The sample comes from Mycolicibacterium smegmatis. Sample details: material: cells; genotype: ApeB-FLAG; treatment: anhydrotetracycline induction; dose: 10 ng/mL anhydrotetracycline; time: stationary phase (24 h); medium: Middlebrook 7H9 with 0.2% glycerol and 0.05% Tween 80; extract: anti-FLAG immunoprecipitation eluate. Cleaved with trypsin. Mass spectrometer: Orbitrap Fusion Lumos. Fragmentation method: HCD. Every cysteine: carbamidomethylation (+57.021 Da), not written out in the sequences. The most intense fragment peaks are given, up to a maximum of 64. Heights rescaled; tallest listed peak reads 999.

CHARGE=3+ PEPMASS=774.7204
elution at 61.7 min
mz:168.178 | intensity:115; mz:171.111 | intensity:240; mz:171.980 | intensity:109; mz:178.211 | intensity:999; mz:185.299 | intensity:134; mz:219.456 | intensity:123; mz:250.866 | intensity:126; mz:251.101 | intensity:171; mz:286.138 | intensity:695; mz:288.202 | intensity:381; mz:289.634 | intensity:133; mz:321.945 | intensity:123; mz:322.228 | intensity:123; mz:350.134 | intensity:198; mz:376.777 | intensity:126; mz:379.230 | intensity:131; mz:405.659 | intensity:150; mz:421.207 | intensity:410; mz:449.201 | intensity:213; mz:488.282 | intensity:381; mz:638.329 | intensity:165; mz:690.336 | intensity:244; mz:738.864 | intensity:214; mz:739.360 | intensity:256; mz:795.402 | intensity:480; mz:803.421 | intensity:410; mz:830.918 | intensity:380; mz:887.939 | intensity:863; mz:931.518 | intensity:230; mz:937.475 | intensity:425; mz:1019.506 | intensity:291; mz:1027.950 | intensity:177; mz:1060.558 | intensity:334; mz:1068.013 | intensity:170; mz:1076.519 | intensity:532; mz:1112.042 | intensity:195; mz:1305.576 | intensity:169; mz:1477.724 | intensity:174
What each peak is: {"y2 +LR": 288.202, "y4 +AE": 488.282, "y6 +SD": 690.336, "y7 +L": 803.421, "y8 +K": 931.518, "y9 +E": 1060.558, "y13++": 738.864, "y14++ +L": 795.402, "y15++ +A": 830.918, "y16++ +N": 887.939, "y17++ +V": 937.475, "y19++ +DY": 1076.519, "y20++ +A": 1112.042, "b2 +VA": 171.111, "b3 +D": 286.138, "b4 +Y": 449.201, "y19-NH3++": 1068.013, "a4": 421.207, "internal ADY": 350.134, "y13++ isotope": 739.360}
Candidate: VADYVNALSDDVEKLSDAELR (99%)
Molecular formula: C99H160N26O38; Calculated monoisotopic mass: 2321.1387 Da; Share of listed intensity explained: 67%; Backbone bonds with an ion: 14 of 20; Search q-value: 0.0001; Protein's organism: Mycolicibacterium smegmatis; Neutral mass: 2321.139 Da; Stretches of unproven order: S9-V12, S16-D17, A18-E19, L20-R21